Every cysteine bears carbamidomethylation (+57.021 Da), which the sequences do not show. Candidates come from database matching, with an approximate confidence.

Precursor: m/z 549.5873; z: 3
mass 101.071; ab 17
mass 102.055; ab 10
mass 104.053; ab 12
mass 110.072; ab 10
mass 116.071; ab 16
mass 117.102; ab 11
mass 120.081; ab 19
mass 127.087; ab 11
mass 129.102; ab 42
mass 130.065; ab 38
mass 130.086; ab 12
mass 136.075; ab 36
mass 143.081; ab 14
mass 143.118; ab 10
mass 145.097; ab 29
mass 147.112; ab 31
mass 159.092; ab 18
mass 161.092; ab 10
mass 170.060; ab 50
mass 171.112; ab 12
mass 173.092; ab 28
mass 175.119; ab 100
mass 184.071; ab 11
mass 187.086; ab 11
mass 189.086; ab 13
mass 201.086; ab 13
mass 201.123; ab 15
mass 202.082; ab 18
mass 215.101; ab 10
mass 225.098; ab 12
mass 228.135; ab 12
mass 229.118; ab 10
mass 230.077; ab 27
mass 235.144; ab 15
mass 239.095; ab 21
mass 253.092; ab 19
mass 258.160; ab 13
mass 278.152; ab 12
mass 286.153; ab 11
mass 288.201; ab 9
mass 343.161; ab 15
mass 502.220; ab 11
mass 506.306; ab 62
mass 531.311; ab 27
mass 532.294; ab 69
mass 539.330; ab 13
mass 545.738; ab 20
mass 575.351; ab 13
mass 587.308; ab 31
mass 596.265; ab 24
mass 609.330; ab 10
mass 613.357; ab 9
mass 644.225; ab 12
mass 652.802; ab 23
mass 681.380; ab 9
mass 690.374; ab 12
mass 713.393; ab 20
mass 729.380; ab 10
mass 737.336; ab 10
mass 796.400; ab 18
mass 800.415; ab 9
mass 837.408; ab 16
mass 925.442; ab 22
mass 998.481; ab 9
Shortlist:
1. NDILTSHEAGEAMMK (99%)
Elemental formula: C67H111N19O25S2
Monoisotopic mass: 1645.7440 Da
Mass error: -2.4 ppm
Explained intensity: 22%
Protein: Protein-L-isoaspartate O-methyltransferase (MARPO_0191s0007, A0A2R6W161)
Protein's organism: Marchantia polymorpha
Stretches of unproven order: N1-D2, H7-E8, A9-M13
Peak labels:
102.055 imm(E)
104.053 imm(M)
110.072 imm(H)
129.102 y1-18
130.086 y1-17
147.112 y1
202.082 a2
230.077 b2
278.152 y2
343.161 b3
502.220 y9^2
545.738 y10^2
596.265 y11^2
652.802 y12^2
737.336 y7

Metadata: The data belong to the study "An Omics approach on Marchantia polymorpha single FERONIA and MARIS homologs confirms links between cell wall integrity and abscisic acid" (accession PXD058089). Source species: Marchantia polymorpha. Recorded for this sample: run type: fraction series; material: thallus with rhizoids; pooled conditions: Tak-1, Tak-2, Mpfer-1, Mpmri-1; extract: strong cation exchange fractionation; fraction: SCX fraction 6. Digestion enzyme: trypsin. Instrument: Q Exactive Plus; fragmentation: HCD.